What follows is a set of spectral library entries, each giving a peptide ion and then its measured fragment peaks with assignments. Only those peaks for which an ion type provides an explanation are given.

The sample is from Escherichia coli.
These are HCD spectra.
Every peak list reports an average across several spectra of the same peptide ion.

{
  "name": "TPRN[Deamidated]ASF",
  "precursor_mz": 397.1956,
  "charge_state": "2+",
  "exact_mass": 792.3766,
  "masses": [60.045, 70.066, 74.061, 112.087, 120.081, 166.086, 171.113, 253.118, 346.672, 355.206, 470.235, 541.272, 610.295, 628.306],
  "heights": [0.51, 0.52, 0.37, 0.05, 1.00, 0.71, 0.06, 0.18, 0.07, 0.05, 0.13, 0.15, 0.06, 0.12],
  "label": ["imm S", "imm P", "a1", "imm R-NH3", "imm F", "y1", "a2", "y2", "y6^2", "b3", "b4", "b5", "b6-H2O", "b6"]
}
Conf.: 0.99

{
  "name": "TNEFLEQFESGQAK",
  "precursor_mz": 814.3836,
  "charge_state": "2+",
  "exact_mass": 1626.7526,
  "masses": [101.071, 102.055, 120.081, 129.102, 130.086, 147.113, 198.087, 199.072, 216.098, 218.150, 226.084, 243.135, 244.093, 327.131, 328.114, 345.141, 391.160, 403.230, 464.215, 475.184, 490.262, 492.209, 588.272, 605.295, 619.303, 766.372, 876.421, 877.402, 894.431, 1005.465, 1023.474, 1119.537, 1136.557, 1283.628, 1412.665],
  "heights": [0.12, 0.10, 0.33, 0.27, 0.15, 0.21, 0.08, 0.19, 0.88, 0.19, 0.08, 0.10, 0.16, 0.10, 0.20, 0.83, 0.15, 0.29, 0.10, 0.19, 0.42, 0.29, 0.10, 0.12, 0.34, 0.54, 0.11, 0.27, 0.46, 0.18, 1.00, 0.09, 0.68, 0.42, 0.15],
  "label": ["imm Q", "imm E", "imm F", "y1-H2O", "y1-NH3", "y1", "b2-H2O", "b2-NH3", "b2", "y2", "int. NE-H2O", "int. LE", "int. NE", "b3-H2O", "b3-NH3", "b3", "int. NEF", "y4", "a4", "b4-NH3", "y5", "b4", "b5-NH3", "b5", "y6", "y7", "y8-H2O", "y8-NH3", "y8", "y9-H2O", "y9", "y10-NH3", "y10", "y11", "y12"]
}
Conf.: 0.99

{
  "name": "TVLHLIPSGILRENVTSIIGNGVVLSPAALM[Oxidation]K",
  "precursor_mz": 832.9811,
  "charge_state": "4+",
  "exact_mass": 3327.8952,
  "masses": [229.094, 240.135, 271.140, 285.156, 294.148, 300.192, 323.683, 328.163, 342.176, 367.199, 407.232, 423.273, 451.267, 478.269, 536.358, 549.307, 564.351, 582.362, 646.359, 649.442, 659.425, 669.394, 677.434, 733.391, 762.440, 772.452, 782.477, 821.985, 846.476, 863.508, 872.512, 881.545, 907.021, 916.026, 945.544, 963.564, 972.570, 1029.112, 1044.618, 1057.624, 1101.638, 1134.639, 1143.154, 1184.178, 1192.696, 1272.702, 1273.696],
  "heights": [0.12, 0.06, 0.06, 0.07, 0.17, 0.05, 0.09, 0.05, 0.07, 0.04, 0.13, 0.06, 0.21, 0.11, 0.07, 0.04, 0.47, 0.23, 0.82, 0.05, 0.06, 0.26, 0.67, 0.88, 0.32, 0.09, 0.23, 0.15, 0.82, 0.06, 0.13, 0.29, 0.33, 0.29, 1.00, 0.36, 0.29, 0.21, 0.09, 0.10, 0.08, 0.06, 0.26, 0.05, 0.10, 0.08, 0.09],
  "label": ["int. GNG", "int. PAA", "int. NGV", "int. IGN", "y2", "int. VLS", "y6^2", "int. GNGV", "int. IGNG", "y7^2", "y3", "a4", "b4", "y4", "a5", "y5", "b5", "y6-CH4SO", "y6", "a6", "b6-H2O", "y7-CH4SO", "b6", "y7", "b22^3", "b14^2", "y8-CH4SO", "b15^2", "y8", "b16-H2O^2", "b16^2", "y9-CH4SO", "b17-H2O^2", "b17^2", "y9", "b18-H2O^2", "b18^2", "b19^2", "y10", "b20^2", "y11", "b22-NH3^2", "b22^2", "b23-NH3^2", "b23^2", "y13", "y13 M+1"]
}
Conf.: 0.99

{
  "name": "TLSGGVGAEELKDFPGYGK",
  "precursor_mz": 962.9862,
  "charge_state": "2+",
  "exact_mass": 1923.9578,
  "masses": [129.102, 130.087, 136.076, 147.113, 186.124, 187.144, 202.082, 204.135, 215.139, 301.151, 302.171, 318.145, 367.198, 398.204, 416.214, 424.219, 487.288, 497.272, 515.283, 521.272, 554.294, 625.330, 668.340, 705.848, 755.383, 783.367, 783.893, 812.403, 846.914, 855.919, 911.462, 953.982, 1024.547, 1153.588, 1257.630, 1264.609, 1282.629, 1353.667, 1392.680, 1404.699, 1410.689, 1509.755, 1566.778, 1623.798, 1710.834],
  "heights": [0.20, 0.06, 0.08, 0.10, 0.07, 0.82, 0.11, 0.36, 0.36, 0.09, 0.07, 0.06, 0.16, 0.21, 0.11, 0.16, 0.18, 0.17, 0.07, 1.00, 0.08, 0.06, 0.50, 0.19, 0.10, 0.26, 0.10, 0.17, 0.06, 0.43, 0.27, 0.09, 0.20, 0.19, 0.20, 0.07, 0.25, 0.15, 0.07, 0.16, 0.65, 0.07, 0.07, 0.09, 0.17],
  "label": ["y1-H2O", "y1-NH3", "imm Y", "y1", "y2-H2O", "a2", "int. SGG", "y2", "b2", "int. SGGV", "b3", "int. PGY", "y3", "b5-H2O", "b5", "y4", "a6", "b6-H2O", "b6", "y5", "b7-H2O", "b8-H2O", "y6", "y13^2", "y14^2", "y7", "y15^2", "y16^2", "y17-H2O^2", "y17^2", "y8", "precursor-H2O^2", "y9", "y10", "b13", "y11-H2O", "y11", "y12", "y13-H2O", "b14", "y13", "y14", "y15", "y16", "y17"]
}
Conf.: 0.99